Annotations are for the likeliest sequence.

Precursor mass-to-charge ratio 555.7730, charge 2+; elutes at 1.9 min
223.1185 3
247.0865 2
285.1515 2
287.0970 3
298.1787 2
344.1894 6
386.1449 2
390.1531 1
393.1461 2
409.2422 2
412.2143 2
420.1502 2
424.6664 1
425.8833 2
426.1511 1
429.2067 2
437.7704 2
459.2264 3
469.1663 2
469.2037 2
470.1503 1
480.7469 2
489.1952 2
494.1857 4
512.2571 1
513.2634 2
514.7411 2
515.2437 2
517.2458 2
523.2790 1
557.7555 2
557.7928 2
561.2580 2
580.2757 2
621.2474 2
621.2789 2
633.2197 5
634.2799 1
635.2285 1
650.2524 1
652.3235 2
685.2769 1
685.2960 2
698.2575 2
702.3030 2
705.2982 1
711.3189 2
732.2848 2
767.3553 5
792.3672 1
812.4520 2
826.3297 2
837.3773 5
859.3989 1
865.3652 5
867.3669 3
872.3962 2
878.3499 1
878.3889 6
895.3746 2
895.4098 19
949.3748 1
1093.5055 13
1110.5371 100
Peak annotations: 344.1894 b3 | 409.2422 y3 | 424.6664 b7-NH3^2 | 512.2571 y8^2 | 523.2790 y4 | 652.3235 y5 | 685.2769 b6-NH3 | 702.3030 b6 | 767.3553 y6 | 865.3652 b7 | 878.3889 y7-NH3 | 895.4098 y7 | 1110.5371 precursor
Candidates, best first:
1) SKQDENYVK (confidence 0.99)
Theoretical neutral mass: 1109.5353 Da
Share of listed intensity explained: 58%
Backbone bonds with an ion: 7 of 8
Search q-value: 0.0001

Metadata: Taxon: Saccharomyces cerevisiae. The sample: strain: BY4741; material: isolated vacuoles; genotype: vps35 deletion; time: stationary phase. Proteolysis: trypsin. The measurements were made on timsTOF Pro.